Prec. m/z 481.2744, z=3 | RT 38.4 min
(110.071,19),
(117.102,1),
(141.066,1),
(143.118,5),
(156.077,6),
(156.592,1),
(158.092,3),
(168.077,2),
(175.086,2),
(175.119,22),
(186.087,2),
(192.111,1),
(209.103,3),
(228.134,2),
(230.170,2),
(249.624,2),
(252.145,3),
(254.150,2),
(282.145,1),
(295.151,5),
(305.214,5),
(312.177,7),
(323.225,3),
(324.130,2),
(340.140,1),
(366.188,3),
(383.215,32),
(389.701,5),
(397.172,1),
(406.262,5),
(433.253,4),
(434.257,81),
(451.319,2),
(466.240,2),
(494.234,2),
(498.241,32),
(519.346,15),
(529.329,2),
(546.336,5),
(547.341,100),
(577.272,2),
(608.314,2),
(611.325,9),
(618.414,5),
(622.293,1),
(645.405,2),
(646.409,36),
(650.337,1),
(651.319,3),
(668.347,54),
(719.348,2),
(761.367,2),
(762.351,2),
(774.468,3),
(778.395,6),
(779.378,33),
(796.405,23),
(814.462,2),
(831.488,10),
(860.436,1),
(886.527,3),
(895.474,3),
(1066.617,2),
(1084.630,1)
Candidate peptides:
  (tmtpro)-EIVQGIDAHR: secure, 99%
Modified residues: a TMTpro tag on the N-terminus | Elemental formula: C56[13C]7H105N17[15N]2O19 | Monoisotopic mass: 1440.8010 Da | Precursor mass error: +0.3 ppm | Explained intensity: 89% | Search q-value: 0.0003 | Protein: FGGY carbohydrate kinase domain-containing protein (Fggy, F1LSP9) | Taxon: Rattus norvegicus | Neutral mass: 1440.801 Da | Stretches of unproven order: none
Peak labels:
(110.071,19) immonium H,
(117.102,1) none,
(141.066,1) none,
(143.118,5) none,
(156.077,6) none,
(156.592,1) y2^2,
(158.092,3) y1-17,
(168.077,2) none,
(175.086,2) none,
(175.119,22) y1,
(186.087,2) internal-QG,
(192.111,1) y3^2,
(209.103,3) internal-AH,
(228.134,2) internal-VQ,
(230.170,2) none,
(249.624,2) y4^2,
(252.145,3) none,
(254.150,2) none,
(282.145,1) none,
(295.151,5) y2-17,
(305.214,5) cleaved tag,
(312.177,7) y2,
(323.225,3) none,
(324.130,2) internal-DAH,
(340.140,1) none,
(366.188,3) y3-17,
(383.215,32) y3,
(389.701,5) y7-18^2,
(397.172,1) none,
(406.262,5) a1,
(433.253,4) none,
(434.257,81) b1,
(451.319,2) none,
(466.240,2) none,
(494.234,2) none,
(498.241,32) y4,
(519.346,15) a2,
(529.329,2) b2-18,
(546.336,5) none,
(547.341,100) b2,
(577.272,2) none,
(608.314,2) none,
(611.325,9) y5,
(618.414,5) a3,
(622.293,1) none,
(645.405,2) none,
(646.409,36) b3,
(650.337,1) y6-18,
(651.319,3) y6-17,
(668.347,54) y6,
(719.348,2) none,
(761.367,2) none,
(762.351,2) none,
(774.468,3) b4,
(778.395,6) y7-18,
(779.378,33) y7-17,
(796.405,23) y7,
(814.462,2) b5-17,
(831.488,10) b5,
(860.436,1) none,
(886.527,3) none,
(895.474,3) y8,
(1066.617,2) none,
(1084.630,1) none

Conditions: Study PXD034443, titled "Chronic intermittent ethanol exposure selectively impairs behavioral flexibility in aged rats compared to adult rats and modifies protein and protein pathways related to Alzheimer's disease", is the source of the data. Species of origin: Rattus norvegicus. Young adult (8 weeks) and aged (70 weeks) rats received ethanol or water by gavage every other day ten times, then were tested for spatial memory and behavioral flexibility. Hippocampal proteomes and phosphoproteomes were compared between ethanol- and water-treated rats within each age group using TMTpro multiplexing, with one plex per age group fractionated into many runs. Conditions of this sample: material: hippocampus; time: young adult (8 weeks old at start); tmt mix: ethanol gavage and water gavage rats; fraction: 18. Proteolytic enzyme: trypsin. MS instrument: Q Exactive HF.